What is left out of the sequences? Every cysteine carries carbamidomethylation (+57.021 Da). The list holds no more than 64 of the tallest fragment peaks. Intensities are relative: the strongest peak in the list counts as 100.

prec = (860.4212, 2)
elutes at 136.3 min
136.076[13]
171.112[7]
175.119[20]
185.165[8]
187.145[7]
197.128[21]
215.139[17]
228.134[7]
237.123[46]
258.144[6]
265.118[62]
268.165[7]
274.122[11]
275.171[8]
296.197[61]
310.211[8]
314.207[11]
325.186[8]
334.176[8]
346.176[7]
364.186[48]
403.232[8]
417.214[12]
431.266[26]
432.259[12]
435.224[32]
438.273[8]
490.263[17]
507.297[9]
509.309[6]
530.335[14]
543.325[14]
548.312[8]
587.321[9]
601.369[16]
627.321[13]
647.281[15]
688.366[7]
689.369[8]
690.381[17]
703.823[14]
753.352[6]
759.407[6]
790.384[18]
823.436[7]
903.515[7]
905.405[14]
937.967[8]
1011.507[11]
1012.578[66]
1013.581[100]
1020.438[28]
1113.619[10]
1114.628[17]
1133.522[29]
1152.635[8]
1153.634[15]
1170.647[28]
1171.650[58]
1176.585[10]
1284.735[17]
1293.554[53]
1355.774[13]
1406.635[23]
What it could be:
  LTVICLDDYHSLDR (0.99)
Modifications: only the fixed ones; Chemical formula: C74H118N20O25S; Theoretical neutral mass: 1718.8298 Da; Mass error: -1.1 ppm
Explained peaks: 136.076 (imm. Y); 175.119 (y1); 187.145 (a2); 197.128 (b2-18); 215.139 (b2); 296.197 (b3-18); 314.207 (b3); 403.232 (y3); 490.263 (y4); 587.321 (b5); 627.321 (y5); 647.281 (y10(2+)); 703.823 (y11(2+)); 753.352 (y12(2+)); 790.384 (y6); 905.405 (y7); 1020.438 (y8); 1133.522 (y9); 1293.554 (y10); 1406.635 (y11)

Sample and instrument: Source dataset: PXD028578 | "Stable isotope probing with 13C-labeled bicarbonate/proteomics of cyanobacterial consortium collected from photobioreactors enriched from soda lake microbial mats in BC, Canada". Sampled organism(s): Phormidium sp. OSCR. Sample conditions: material: cell pellet; treatment: 13C-bicarbonate (2% 13C); setting: stirred photobioreactor, 16:8 h light:dark. The digest was prepared with trypsin. Recorded with HCD fragmentation (instrument: Q Exactive).